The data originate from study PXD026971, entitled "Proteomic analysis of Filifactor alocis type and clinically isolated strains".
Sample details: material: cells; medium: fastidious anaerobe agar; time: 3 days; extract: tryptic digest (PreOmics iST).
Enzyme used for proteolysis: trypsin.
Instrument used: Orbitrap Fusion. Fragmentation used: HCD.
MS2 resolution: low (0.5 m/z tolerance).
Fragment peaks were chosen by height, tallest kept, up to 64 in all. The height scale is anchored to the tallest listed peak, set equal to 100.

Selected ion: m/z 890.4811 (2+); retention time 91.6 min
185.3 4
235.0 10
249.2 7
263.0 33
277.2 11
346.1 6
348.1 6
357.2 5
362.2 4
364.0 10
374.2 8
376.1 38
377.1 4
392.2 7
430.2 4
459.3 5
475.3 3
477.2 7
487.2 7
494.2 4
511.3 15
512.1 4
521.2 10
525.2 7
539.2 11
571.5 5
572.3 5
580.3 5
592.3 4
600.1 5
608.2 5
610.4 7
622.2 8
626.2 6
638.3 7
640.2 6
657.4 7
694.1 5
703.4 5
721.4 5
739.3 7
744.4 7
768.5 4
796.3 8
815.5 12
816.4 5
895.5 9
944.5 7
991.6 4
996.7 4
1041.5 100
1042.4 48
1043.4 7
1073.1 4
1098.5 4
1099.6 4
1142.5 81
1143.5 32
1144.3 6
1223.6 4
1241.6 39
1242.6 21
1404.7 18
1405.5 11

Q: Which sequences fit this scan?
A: FDIYVTPEASGLLQVK
Conf.: very high

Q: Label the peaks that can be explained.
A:
y10	1041.5
y11	1142.5
y10 M+1	1042.4
y12	1241.6
b3	376.1
b2	263.0
y11 M+1	1143.5
y12 M+1	1242.6
y13	1404.7
a4	511.3
y8	815.5
b4	539.2
y13 M+1	1405.5
a2	235.0
b4-H2O	521.2
y3	374.2
b6	739.3
y6	657.4
b5	638.3
a5	610.4
y4	487.2
y7	744.4
y9	944.5
a3	348.1
b6-H2O	721.4
y8 M+1	816.4
y3-NH3	357.2
b3 M+1	377.1
y12-H2O	1223.6